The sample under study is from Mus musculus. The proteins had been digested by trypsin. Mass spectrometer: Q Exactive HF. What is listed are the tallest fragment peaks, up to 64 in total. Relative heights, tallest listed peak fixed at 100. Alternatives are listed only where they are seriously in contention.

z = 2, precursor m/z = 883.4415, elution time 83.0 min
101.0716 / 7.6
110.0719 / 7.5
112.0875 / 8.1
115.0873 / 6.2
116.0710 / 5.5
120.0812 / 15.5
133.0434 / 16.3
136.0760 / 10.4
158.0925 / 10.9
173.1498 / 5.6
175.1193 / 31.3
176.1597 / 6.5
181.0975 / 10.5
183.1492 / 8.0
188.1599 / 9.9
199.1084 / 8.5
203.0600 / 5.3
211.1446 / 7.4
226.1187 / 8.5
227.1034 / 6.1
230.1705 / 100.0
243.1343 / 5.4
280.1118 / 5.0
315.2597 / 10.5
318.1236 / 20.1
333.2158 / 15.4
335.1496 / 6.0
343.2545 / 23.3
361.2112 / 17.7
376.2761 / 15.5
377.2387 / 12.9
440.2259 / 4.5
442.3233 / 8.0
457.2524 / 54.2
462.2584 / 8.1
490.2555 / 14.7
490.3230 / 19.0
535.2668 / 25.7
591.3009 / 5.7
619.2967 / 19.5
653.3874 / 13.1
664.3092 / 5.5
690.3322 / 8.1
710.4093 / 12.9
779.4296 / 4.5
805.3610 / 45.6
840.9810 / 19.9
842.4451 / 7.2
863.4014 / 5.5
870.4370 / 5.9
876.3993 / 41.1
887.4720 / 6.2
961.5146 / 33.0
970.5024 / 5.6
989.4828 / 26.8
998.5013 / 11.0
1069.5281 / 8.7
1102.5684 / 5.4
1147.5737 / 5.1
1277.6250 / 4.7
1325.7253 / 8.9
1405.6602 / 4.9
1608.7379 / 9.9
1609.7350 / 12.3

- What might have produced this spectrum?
  [TMT6plex]-MEEADALIESLC[Carbamidomethyl]R (very strong)

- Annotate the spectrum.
  intact tag 230.17
b5 805.36
b6 876.40
y8 961.51
y1 175.12
b7 989.48
y4 535.27
y2-NH3 318.12
b3 619.30
b1 361.21
Imm-C(cam) 133.04
a1 333.22
b2 490.26
y1-NH3 158.09
Imm-R-NH3 112.09
b4 690.33
a2 462.26
y2 335.15
a3 591.30
y5 664.31
b8 1102.57
y10 1147.57
y12 1405.66

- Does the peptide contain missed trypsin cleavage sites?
  There are none.

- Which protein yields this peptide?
  26S proteasome non-ATPase regulatory subunit 1 (Psmd1, Q3TXS7), residues 560 to 572.

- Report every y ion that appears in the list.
  y1, y2, y4, y5, y8, y10 and y12.

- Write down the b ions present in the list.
  b1, b2, b3, b4, b5, b6, b7 and b8.